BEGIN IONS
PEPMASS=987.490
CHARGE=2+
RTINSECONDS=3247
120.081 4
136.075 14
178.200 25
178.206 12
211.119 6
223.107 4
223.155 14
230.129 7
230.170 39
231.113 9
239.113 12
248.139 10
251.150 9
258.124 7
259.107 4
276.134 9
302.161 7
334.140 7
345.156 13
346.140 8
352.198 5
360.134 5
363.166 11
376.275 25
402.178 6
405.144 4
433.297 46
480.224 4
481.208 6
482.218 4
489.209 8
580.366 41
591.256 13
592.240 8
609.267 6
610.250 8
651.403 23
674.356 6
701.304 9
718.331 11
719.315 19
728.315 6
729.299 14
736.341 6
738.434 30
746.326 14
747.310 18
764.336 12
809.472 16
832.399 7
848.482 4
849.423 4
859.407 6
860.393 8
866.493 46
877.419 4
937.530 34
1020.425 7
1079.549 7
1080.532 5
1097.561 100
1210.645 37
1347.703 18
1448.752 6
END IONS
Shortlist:
- QFSYTHIC[Carbamidomethyl]AGASAFGK[TMT6plex] [high, 99%]
Modifications: carbamidomethylation on C8 and a TMT 6/10/11-plex tag on K16
Theoretical neutral mass: 1972.9668 Da
Cleavages seen: 14 of 15
Measured neutral mass: 1972.965 Da
Interpreted peaks: imm. F = 120.08, imm. Y = 136.08, internal TH-CO = 211.12, internal HI-CO = 223.16, tag ion = 230.17, internal TH = 239.11, a2 = 248.14, internal HI = 251.15, b2-H2O = 258.12, b2-NH3 = 259.11, b2 = 276.13, b3-H2O = 345.16, b3-NH3 = 346.14, internal THI = 352.20, internal C[Carbamidomethyl]AGA = 360.13, b3 = 363.17, y1 = 376.28, internal YTH = 402.18, y2 = 433.30, internal HIC[Carbamidomethyl]A = 482.22, internal SYTH = 489.21, y3 = 580.37, b5-H2O = 609.27, b5-NH3 = 610.25, y4 = 651.40, y11²⁺ = 674.36, a6 = 736.34, y5 = 738.43, b6-H2O = 746.33, b6-NH3 = 747.31, b6 = 764.34, y6 = 809.47, y7-H2O = 848.48, a7 = 849.42, b7-H2O = 859.41, b7-NH3 = 860.39, y7 = 866.49, b7 = 877.42, y8 = 937.53, b8-NH3 = 1020.43, y9-H2O = 1079.55, y9-NH3 = 1080.53, y9 = 1097.56, y10 = 1210.65, y11 = 1347.70, y12 = 1448.75

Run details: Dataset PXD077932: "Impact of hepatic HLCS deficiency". Taxonomy: Mus musculus. Conditions of this sample: run type: fraction series; material: liver; genotype: Hlcs floxed; time: 24 h fasted; tmt mix: eGFP-injected control and iCre-injected Hlcs liver knockout; fraction: 3. Digested with trypsin. Instrument = Orbitrap Fusion Lumos; fragmentation = HCD.